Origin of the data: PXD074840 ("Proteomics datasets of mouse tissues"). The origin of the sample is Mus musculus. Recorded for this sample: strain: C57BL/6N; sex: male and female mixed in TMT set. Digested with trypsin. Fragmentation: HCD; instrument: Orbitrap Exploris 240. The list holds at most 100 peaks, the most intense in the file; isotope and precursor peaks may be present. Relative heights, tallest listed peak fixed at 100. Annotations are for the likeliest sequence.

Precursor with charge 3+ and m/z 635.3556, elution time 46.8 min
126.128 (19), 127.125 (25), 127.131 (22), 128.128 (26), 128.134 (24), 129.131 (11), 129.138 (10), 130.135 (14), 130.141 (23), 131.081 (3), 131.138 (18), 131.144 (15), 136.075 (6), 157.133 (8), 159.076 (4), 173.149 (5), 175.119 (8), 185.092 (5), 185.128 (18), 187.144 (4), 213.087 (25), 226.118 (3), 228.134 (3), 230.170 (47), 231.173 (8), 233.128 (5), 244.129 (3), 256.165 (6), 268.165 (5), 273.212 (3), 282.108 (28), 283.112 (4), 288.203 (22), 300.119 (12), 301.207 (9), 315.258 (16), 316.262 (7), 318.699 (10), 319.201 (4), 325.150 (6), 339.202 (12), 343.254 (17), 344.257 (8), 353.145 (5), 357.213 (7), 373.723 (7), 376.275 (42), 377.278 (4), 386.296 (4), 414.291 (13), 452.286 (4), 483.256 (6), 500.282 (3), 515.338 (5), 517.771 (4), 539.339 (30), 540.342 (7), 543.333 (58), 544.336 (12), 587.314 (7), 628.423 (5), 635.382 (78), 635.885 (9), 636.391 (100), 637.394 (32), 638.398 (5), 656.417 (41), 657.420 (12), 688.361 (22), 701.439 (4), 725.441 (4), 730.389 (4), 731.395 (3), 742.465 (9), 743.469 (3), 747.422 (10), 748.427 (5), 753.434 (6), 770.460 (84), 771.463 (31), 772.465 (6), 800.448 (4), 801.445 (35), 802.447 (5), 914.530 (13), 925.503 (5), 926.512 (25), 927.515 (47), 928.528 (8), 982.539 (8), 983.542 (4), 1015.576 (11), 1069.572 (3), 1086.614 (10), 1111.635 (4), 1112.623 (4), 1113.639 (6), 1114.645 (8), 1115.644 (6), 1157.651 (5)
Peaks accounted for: 376.28 is y1 +K[+229.1629], 539.34 is y2 +Y, 318.70 is y3^2 +P, 301.21 is b1 +[+229.1629]-A, 414.29 is b2 +I, 543.33 is b3 +E, 656.42 is b4 +I, 770.46 is b5 +N, 982.54 is b7 +PD, 1069.57 is b8 +S, 747.42 is y4-NH3, 753.43 is b5-NH3, 273.21 is a1, 386.30 is a2, 515.34 is a3, 628.42 is a4, 742.47 is a5, 282.11 is internal PDS-H2O, 300.12 is internal PDS, 136.08 is Y immonium, 230.17 is whole tag, 126.13 is reporter, 127.13 is reporter, 127.13 is reporter, 128.13 is reporter, 128.13 is reporter, 129.13 is reporter, 129.14 is reporter, 130.14 is reporter, 130.14 is reporter, 131.14 is reporter, 131.14 is reporter, 231.17 is whole tag iso1, 283.11 is internal PDS-H2O iso1, 319.20 is y3^2 iso1, 377.28 is y1 iso1, 540.34 is y2 iso1, 544.34 is b3 iso1, 657.42 is b4 iso1, 743.47 is a5 iso1, 748.43 is y4-NH3 iso1, 771.46 is b5 iso1, 772.47 is b5 iso2, 983.54 is b7 iso1
Peptide candidates:
* [+229.1629]-AIEINPDSAQPYK[+229.1629] (prob. 99%)
Modified residues: a TMT 6/10/11-plex tag on the N-terminus and a TMT 6/10/11-plex tag on K13 | Share of listed intensity explained: 52% | Source protein: Hsc70-interacting protein (St13, Q99L47) | Organism: Mus musculus | Measured neutral mass: 1903.045 Da